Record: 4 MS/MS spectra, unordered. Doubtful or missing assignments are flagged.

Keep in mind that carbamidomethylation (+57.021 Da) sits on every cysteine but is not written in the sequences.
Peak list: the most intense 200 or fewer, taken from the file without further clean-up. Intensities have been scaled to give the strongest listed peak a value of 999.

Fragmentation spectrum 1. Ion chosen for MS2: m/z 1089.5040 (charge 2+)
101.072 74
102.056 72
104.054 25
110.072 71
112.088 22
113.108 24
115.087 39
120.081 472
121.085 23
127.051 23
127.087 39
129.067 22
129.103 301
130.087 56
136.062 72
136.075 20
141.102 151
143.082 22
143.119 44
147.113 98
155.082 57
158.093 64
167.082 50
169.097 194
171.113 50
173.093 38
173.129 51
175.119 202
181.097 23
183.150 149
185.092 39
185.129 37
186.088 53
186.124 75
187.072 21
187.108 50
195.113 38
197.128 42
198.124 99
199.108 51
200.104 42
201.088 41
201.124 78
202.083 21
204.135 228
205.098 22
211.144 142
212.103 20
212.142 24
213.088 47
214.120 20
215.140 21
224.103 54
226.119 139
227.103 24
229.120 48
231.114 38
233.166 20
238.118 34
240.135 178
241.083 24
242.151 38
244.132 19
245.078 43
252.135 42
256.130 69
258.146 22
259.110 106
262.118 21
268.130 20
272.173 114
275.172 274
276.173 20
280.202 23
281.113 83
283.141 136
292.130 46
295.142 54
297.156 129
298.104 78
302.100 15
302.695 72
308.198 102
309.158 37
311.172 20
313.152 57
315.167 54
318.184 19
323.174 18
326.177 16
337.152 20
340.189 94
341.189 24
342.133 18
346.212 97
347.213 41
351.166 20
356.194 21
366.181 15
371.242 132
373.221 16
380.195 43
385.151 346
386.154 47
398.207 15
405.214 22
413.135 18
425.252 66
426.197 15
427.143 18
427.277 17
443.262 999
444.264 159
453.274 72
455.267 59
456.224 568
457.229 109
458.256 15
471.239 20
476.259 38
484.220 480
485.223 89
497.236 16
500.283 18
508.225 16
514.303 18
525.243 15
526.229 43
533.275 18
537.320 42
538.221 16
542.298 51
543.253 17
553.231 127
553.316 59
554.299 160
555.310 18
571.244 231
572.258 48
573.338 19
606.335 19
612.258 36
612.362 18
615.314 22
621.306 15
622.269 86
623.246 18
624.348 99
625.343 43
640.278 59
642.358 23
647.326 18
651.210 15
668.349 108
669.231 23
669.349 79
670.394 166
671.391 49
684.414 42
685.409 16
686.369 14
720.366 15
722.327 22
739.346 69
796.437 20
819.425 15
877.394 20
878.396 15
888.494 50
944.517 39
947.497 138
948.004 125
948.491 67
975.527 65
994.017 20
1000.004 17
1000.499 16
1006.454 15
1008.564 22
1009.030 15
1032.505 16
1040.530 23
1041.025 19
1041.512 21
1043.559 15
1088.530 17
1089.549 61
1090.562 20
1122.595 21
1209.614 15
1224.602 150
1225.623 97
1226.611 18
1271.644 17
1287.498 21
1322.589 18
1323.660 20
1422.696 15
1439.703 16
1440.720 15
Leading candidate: (pyro)-QFGS(ph)VSSVNSFSGFLQPAAGK - medium; else (pyro)-QFGSVSSVNS(ph)FSGFLQPAAGK - very low; else (pyro)-QFGSVS(ph)SVNSFSGFLQPAAGK - very low; else (pyro)-QFGSVSS(ph)VNSFSGFLQPAAGK - very low
Taxon: Neurospora crassa
Observed mass: 2176.993 Da
Ions assigned, assuming the first: 101.072 (immonium Q); 120.081 (immonium F); 121.085 (immonium F isotope); 129.103 (y1-H2O); 130.087 (y1-NH3); 147.113 (y1); 186.124 (y2-H2O); 187.108 (y2-NH3); 200.104 (internal AAG); 204.135 (y2); 231.114 (a2); 240.135 (internal PAA); 258.146 (y3-NH3); 259.110 (b2); 275.172 (y3); 276.173 (y3 isotope); 292.130 (internal FSG); 297.156 (internal QPA); 318.184 (internal GFL); 346.212 (y4); 347.213 (y4 isotope); 385.151 (b4-H3PO4); 386.154 (b4-H3PO4 isotope); 405.214 (internal SGFL); 443.262 (y5); 444.264 (y5 isotope); 484.220 (b5-H3PO4); 485.223 (b5-H3PO4 isotope); 554.299 (y6-NH3); 669.231 (b6); 888.494 (y9); 975.527 (y10); 1122.595 (y11)

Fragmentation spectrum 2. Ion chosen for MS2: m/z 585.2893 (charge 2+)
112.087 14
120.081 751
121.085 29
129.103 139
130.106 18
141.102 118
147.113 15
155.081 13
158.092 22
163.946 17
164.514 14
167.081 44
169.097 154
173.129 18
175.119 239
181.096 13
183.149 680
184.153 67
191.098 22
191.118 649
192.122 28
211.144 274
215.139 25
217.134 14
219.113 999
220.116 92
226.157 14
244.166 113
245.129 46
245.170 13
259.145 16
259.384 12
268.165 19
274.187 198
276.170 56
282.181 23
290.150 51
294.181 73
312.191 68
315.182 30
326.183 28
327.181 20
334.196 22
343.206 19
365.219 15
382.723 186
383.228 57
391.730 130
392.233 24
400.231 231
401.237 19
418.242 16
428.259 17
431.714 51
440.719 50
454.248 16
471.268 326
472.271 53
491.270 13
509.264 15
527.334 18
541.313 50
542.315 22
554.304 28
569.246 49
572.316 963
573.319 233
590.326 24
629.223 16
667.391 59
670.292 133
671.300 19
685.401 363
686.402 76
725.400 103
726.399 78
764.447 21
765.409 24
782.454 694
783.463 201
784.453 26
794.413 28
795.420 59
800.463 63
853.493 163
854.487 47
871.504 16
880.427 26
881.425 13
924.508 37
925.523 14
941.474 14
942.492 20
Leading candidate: FAAPLTAGS(ph)VR - high
PTMs: phosphorylation on S9
Calculated mass: 1168.5642 Da
Mass error: -0.1 ppm
Share of listed intensity explained: 83%
Taxon: Neurospora crassa
Observed mass: 1168.564 Da
Ions assigned: 112.087 (immonium R-NH3); 120.081 (immonium F); 121.085 (immonium F isotope); 141.102 (internal AP-CO); 158.092 (y1-NH3); 169.097 (internal AP); 175.119 (y1); 183.149 (internal PL-CO); 184.153 (internal PL-CO isotope); 191.118 (a2); 192.122 (a2 isotope); 211.144 (internal PL); 215.139 (internal LT); 219.113 (b2); 220.116 (b2 isotope); 274.187 (y2); 282.181 (internal APL); 290.150 (b3); 294.181 (internal PLT-H2O); 312.191 (internal PLT); 343.206 (y3-H3PO4); 383.228 (internal APLT); 391.730 (y8-H3PO4++); 392.233 (y8-H3PO4++ isotope); 400.231 (y4-H3PO4); 401.237 (y4-H3PO4 isotope); 431.714 (y8-H2O++); 440.719 (y8++); 471.268 (y5-H3PO4); 472.271 (y5-H3PO4 isotope); 569.246 (y5); 572.316 (y6-H3PO4); 573.319 (y6-H3PO4 isotope); 670.292 (y6); 671.300 (y6 isotope); 685.401 (y7-H3PO4); 686.402 (y7-H3PO4 isotope); 782.454 (y8-H3PO4); 783.463 (y8-H3PO4 isotope); 853.493 (y9-H3PO4); 880.427 (y8); 881.425 (y8 isotope)

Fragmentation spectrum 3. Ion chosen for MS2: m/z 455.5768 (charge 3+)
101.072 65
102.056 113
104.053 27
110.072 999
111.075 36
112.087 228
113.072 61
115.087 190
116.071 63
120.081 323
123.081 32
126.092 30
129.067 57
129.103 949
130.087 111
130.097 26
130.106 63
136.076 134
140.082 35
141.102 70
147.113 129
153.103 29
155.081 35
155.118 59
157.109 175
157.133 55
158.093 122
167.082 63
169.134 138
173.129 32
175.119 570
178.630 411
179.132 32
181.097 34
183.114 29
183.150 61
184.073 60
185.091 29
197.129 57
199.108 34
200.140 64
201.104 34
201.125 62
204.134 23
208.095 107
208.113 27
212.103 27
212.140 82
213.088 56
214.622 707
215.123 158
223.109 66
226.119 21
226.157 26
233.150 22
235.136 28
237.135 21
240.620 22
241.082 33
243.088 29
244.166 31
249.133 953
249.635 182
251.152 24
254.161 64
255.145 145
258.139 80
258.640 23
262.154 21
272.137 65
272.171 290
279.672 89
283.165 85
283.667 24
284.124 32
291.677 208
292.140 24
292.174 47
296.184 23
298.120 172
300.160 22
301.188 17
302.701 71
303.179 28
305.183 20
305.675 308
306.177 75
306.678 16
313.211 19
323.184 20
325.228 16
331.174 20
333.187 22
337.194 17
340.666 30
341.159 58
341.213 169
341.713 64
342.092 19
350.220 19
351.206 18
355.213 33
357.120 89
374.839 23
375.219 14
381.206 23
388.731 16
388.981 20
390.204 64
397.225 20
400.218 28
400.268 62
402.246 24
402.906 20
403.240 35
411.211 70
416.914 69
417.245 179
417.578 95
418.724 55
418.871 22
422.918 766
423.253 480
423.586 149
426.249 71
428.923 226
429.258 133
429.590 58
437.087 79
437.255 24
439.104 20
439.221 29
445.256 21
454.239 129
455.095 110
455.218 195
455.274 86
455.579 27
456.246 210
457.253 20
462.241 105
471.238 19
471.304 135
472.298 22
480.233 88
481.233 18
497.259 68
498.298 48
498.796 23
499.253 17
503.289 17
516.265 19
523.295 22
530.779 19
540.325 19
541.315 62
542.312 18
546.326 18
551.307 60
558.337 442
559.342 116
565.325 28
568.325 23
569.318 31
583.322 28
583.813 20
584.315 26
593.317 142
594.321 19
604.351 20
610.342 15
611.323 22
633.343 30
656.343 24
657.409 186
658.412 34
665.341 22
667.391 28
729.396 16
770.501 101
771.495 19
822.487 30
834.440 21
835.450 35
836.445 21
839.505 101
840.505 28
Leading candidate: RRDS(ph)IVSAKPR - high
PTMs: phosphorylation on S4
Calculated mass: 1363.7085 Da
Mass error: +0.0 ppm
Share of listed intensity explained: 42%
Taxon: Neurospora crassa
Observed mass: 1363.709 Da
Ions assigned: 112.087 (immonium R-NH3); 157.109 (b2++); 158.093 (y1-NH3); 175.119 (y1); 200.140 (internal AK); 214.622 (b3++); 215.123 (b3++ isotope); 226.157 (internal KP); 249.133 (b4-H3PO4++); 249.635 (b4-H3PO4++ isotope); 254.161 (y2-H2O); 255.145 (y2-NH3); 272.137 (internal RD); 272.171 (y2); 279.672 (y5++); 296.184 (b2-NH3); 298.120 (b4++); 305.675 (b5-H3PO4++); 306.177 (b5-H3PO4++ isotope); 306.678 (b5-H3PO4++ 2nd isotope); 313.211 (b2); 355.213 (b6-H3PO4++); 400.268 (y3); 411.211 (b3-NH3); 422.918 (precursor-H3PO4+++); 423.253 (precursor-H3PO4+++ isotope); 423.586 (precursor-H3PO4+++ 2nd isotope); 455.579 (precursor+++); 471.304 (y4); 497.259 (b4-H3PO4); 498.298 (b9-H3PO4++); 498.796 (b9-H3PO4++ isotope); 540.325 (y5-H2O); 541.315 (y5-NH3); 558.337 (y5); 559.342 (y5 isotope); 610.342 (b5-H3PO4); 657.409 (y6); 658.412 (y6 isotope); 839.505 (y8-H3PO4); 840.505 (y8-H3PO4 isotope)

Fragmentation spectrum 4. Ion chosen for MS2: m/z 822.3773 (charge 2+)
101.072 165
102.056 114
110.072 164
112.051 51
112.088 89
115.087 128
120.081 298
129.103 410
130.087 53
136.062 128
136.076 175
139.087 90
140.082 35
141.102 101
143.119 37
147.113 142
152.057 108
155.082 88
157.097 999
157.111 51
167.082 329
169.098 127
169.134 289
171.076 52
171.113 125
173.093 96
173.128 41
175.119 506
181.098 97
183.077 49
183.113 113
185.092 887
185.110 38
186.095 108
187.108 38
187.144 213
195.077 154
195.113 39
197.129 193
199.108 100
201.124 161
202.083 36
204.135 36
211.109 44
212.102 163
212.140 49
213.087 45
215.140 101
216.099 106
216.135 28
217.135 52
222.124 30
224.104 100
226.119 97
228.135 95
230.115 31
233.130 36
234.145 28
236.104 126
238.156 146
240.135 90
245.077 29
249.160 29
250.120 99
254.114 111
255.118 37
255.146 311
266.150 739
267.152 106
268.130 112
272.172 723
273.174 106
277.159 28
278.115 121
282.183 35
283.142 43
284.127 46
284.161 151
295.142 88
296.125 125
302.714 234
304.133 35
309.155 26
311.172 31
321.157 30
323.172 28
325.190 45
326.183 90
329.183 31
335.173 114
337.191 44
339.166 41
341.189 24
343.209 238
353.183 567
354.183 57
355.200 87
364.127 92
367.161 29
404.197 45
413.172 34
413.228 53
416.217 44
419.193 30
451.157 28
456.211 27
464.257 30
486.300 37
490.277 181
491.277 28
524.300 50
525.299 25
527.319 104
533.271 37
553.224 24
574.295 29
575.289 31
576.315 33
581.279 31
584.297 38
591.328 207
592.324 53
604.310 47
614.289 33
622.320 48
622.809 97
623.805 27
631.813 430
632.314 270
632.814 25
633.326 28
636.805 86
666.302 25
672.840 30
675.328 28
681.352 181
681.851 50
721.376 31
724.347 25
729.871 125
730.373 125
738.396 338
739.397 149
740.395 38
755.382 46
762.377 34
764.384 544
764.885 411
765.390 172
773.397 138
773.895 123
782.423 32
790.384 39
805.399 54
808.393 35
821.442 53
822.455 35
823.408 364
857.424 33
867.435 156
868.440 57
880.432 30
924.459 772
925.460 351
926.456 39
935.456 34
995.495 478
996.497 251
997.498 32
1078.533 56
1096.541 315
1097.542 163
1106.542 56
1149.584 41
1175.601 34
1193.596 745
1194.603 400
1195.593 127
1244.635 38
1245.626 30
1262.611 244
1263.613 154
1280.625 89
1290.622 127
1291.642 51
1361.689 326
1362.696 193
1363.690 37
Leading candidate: SPVS(ph)PTAGEFTFAPR - high
PTMs: phosphorylation on S4
Calculated mass: 1642.7392 Da
Mass error: +0.5 ppm
Share of listed intensity explained: 61%
Taxon: Neurospora crassa
Observed mass: 1642.740 Da
Ions assigned: 102.056 (immonium E); 112.088 (immonium R-NH3); 120.081 (immonium F); 141.102 (internal AP-CO); 155.082 (internal TA-H2O); 157.097 (a2); 167.082 (b2-H2O); 169.098 (internal AP); 169.134 (internal PV-CO); 171.113 (internal PT-CO); 173.093 (internal TA); 175.119 (y1); 181.098 (internal PT-H2O); 185.092 (b2); 186.095 (b2 isotope); 197.129 (internal PV); 199.108 (internal PT); 212.102 (internal TAG-H2O); 230.115 (internal TAG); 255.146 (y2-NH3); 266.150 (b3-H2O); 267.152 (b3-H2O isotope); 272.172 (y2); 273.174 (y2 isotope); 284.161 (b3); 326.183 (y3-NH3); 343.209 (y3); 353.183 (b4-H3PO4); 354.183 (b4-H3PO4 isotope); 364.127 (internal PVS(ph)); 451.157 (b4); 456.211 (internal PTAGE); 490.277 (y4); 491.277 (y4 isotope); 574.295 (y5-NH3); 591.328 (y5); 622.320 (b7-H3PO4); 631.813 (y12-H3PO4++); 632.314 (y12-H3PO4++ isotope); 632.814 (y12-H3PO4++ 2nd isotope); 681.352 (y13-H3PO4++); 681.851 (y13-H3PO4++ isotope); 729.871 (y14-H3PO4++); 730.373 (y14-H3PO4++ isotope); 738.396 (y6); 739.397 (y6 isotope); 740.395 (y6 2nd isotope); 867.435 (y7); 868.440 (y7 isotope); 924.459 (y8); 925.460 (y8 isotope); 926.456 (y8 2nd isotope); 995.495 (y9); 996.497 (y9 isotope); 997.498 (y9 2nd isotope); 1078.533 (y10-H2O); 1096.541 (y10); 1097.542 (y10 isotope); 1193.596 (y11); 1194.603 (y11 isotope); 1262.611 (y12-H3PO4); 1263.613 (y12-H3PO4 isotope); 1361.689 (y13-H3PO4); 1362.696 (y13-H3PO4 isotope); 1363.690 (y13-H3PO4 2nd isotope)

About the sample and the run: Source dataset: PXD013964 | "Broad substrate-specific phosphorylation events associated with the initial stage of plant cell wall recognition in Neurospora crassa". The analysed material came from Neurospora crassa. Proteins were proteolysed with trypsin. For these measurements the instrument was Q Exactive.